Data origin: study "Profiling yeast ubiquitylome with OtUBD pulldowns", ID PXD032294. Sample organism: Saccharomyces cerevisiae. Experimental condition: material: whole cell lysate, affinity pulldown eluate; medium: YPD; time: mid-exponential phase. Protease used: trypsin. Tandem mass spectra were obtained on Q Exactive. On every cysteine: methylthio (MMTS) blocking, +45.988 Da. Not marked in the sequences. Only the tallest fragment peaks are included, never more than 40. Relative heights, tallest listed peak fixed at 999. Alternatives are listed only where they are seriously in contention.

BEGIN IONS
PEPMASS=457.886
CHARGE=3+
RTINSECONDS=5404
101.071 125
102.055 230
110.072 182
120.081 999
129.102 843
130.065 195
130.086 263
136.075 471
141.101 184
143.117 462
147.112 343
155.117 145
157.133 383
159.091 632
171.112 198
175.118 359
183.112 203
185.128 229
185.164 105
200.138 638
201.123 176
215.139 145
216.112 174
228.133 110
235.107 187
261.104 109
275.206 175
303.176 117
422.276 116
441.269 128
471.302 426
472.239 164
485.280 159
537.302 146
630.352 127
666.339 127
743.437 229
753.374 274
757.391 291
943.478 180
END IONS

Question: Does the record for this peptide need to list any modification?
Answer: No, nothing to report.

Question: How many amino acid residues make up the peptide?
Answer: 11 residues.

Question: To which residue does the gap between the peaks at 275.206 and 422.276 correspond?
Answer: The distance between the peaks is 147.070, which fits the residue mass of phenylalanine (F), 147.068.

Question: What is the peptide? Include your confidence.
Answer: NIEDFSEDFKK [99%]

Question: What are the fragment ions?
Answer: 102.055 [imm. E]; 120.081 [imm. F]; 129.102 [y1-H2O]; 130.086 [y1-NH3]; 147.112 [y1]; 200.138 [a2]; 228.133 [b2]; 275.206 [y2]; 422.276 [y3]; 537.302 [y4]; 666.339 [y5]; 753.374 [y6]

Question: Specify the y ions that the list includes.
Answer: y1, y2, y3, y4, y5 and y6.

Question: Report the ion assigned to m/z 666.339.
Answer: The ion observed at m/z 666.339 is y5. It represents the last 5 residues (EDFKK), charge 1+.

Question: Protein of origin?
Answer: Protein MGA2 (MGA2, P40578), residues 208 to 218.

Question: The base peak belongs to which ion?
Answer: The ion observed at m/z 120.081 is imm. F. It represents the immonium ion of phenylalanine.